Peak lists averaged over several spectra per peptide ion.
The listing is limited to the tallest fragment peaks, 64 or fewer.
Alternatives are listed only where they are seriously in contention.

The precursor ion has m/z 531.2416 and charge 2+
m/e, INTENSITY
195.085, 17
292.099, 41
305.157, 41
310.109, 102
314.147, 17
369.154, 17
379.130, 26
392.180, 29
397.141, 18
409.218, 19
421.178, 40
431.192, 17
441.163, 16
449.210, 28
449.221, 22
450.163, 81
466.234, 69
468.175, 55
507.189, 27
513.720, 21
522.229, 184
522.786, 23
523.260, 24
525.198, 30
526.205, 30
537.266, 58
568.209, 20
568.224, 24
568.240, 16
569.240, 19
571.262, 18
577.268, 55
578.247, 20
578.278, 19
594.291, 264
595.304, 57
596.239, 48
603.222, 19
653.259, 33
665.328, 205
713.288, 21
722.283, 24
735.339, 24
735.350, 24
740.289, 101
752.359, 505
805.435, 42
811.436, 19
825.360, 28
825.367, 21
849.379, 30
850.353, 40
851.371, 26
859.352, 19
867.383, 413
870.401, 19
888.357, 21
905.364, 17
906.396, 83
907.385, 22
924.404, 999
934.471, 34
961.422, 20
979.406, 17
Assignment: HGDSAGAGSFR
Probability: 99%
Alternative assignments: nothing close
Formula: C43H64N16O16 | Calculated mass: 1060.4686 Da | Order not fixed by the main ion series: F10-R11
Peaks accounted for:
924.404	y10
752.359	y8
867.383	y9
594.291	y6
665.328	y7
522.229	precursor-H2O 2+
310.109	b3
740.289	b9
906.396	y10-H2O
450.163	b5-H2O
466.234	y4
537.266	y5
595.304	y6 13C
577.268	y6-NH3
468.175	b5
596.239	b7
292.099	b3-H2O
305.157	y2-NH3
850.353	y9-NH3
653.259	b8
849.379	y9-H2O
525.198	b6
449.210	y4-NH3
507.189	b6-H2O
379.130	b4-H2O
735.339	y8-NH3
722.283	b9-H2O
907.385	y10-NH3
578.278	y6-NH3 13C
409.218	y3
397.141	b4
195.085	b2
568.240	a7

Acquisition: Origin (species): Zea mays. Fragmentation = CID.